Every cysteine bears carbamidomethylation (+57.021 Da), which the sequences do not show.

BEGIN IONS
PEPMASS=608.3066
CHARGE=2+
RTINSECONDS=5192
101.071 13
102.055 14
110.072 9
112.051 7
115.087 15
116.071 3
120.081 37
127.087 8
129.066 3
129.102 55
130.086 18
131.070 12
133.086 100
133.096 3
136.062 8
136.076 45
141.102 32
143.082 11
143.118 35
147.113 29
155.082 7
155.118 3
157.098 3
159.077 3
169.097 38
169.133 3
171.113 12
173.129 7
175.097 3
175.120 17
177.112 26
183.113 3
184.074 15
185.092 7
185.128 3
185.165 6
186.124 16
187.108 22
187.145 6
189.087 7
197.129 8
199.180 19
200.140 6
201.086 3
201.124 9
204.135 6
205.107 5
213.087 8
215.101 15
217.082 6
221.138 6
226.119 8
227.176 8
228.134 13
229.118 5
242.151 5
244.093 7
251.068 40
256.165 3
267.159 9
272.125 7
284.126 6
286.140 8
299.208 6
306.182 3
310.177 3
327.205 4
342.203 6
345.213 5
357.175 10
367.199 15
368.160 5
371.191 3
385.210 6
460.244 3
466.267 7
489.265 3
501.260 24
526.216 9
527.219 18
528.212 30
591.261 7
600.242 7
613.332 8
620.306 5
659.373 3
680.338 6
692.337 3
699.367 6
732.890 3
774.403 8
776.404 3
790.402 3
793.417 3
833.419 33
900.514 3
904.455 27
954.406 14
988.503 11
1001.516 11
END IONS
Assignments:
y1+ +K	147.113
y2+ +Y	310.177
y3+ +G	367.199
y4+ +V	466.267
y5+ +F	613.332
y6+ +Y	776.404
y7+ +G	833.419
y8+ +A	904.455
y9+ +P	1001.516
y9++	501.260
b2+ +VD	215.101
y1-H2O+	129.102
y1-NH3+	130.086
a2+	187.108
int PAG	226.119
int DPA	284.126
int GYF	368.160
immonium F	120.081
immonium Y	136.076
Proposed sequence: VDPAGYFVGYK, 0.99
Chemical formula: C59H82N12O16 | Calculated monoisotopic mass: 1214.5972 Da | Share of listed intensity explained: 31% | Protein: Proteasome subunit alpha type (D9Q98_002621, A0A9D4TU65) | Observed mass: 1214.599 Da

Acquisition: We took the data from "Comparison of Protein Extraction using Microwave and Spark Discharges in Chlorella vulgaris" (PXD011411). Sample origin: Chlorella vulgaris. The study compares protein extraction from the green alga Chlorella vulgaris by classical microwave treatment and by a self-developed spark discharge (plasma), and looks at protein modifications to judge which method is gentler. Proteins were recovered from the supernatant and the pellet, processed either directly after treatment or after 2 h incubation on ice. Experimental condition: material: whole cells; treatment: spark discharge; extract: pellet; time: directly processed. The sample was digested using trypsin. MS/MS on Q Exactive, fragmentation by HCD.